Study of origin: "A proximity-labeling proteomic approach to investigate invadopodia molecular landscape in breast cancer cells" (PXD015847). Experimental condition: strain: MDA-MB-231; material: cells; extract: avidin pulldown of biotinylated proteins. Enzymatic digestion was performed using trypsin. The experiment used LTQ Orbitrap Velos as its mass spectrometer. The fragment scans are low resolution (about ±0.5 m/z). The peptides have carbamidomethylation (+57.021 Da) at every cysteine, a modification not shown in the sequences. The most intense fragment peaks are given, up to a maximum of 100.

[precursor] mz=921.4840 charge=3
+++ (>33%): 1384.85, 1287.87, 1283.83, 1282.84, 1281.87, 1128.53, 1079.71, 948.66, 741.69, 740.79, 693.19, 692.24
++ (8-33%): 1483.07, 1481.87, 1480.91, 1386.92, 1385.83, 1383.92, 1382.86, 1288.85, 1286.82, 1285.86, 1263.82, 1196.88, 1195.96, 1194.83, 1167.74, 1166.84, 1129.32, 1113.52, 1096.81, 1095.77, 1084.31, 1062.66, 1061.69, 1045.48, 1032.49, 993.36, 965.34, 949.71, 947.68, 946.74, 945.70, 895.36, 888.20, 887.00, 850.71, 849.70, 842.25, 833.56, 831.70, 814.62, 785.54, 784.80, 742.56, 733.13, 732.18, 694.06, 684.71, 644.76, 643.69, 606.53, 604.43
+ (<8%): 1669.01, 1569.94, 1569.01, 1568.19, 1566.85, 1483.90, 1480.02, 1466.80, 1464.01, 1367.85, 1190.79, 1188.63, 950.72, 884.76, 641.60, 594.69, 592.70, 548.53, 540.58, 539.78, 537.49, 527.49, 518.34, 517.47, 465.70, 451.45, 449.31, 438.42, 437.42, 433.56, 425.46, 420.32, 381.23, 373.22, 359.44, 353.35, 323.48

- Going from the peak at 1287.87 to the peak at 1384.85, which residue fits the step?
  Between the peaks lies a gap of 96.98, matching proline (P), for which the residue mass is 97.05.

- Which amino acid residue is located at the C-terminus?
  Arginine, R.

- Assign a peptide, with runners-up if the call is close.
  (-17.03)-QVAVRPQSVFVSPPPKDNNLSCALR, 0.99

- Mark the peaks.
  353.35: a4
359.44: y3
381.23: b4
425.46: b8++
537.49: b5
548.53: b10++
606.53: y5 or a6
641.60: b12++
693.19: y12++
741.69: y13++
833.56: y7
842.25: b16-H2O++
849.70: b8
850.71: b8 iso1
947.68: y8
948.66: b9
949.71: b9 iso1
1062.66: y9
1095.77: b10
1096.81: b10 iso1
1166.84: a11
1190.79: y10
1194.83: b11
1195.96: b11 iso1
1263.82: b12-H2O
1281.87: b12
1285.86: b24-H2O++
1287.87: y11
1288.85: y11 iso1
1367.85: y12-NH3
1384.85: y12
1385.83: y12 iso1
1481.87: y13
1483.07: y13 iso1
1569.01: y14
1569.94: y14 iso1

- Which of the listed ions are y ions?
  y3, y7, y8, y9, y10, y11, y12, y13 and y14.

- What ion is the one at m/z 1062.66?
  The peak at m/z 1062.66 comes from y9, that is, the last 9 residues (DNNLSCALR), charge 1+.

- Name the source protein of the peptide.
  SH3 and PX domain-containing protein 2A (SH3PXD2A, Q5TCZ1), residues 974 to 998.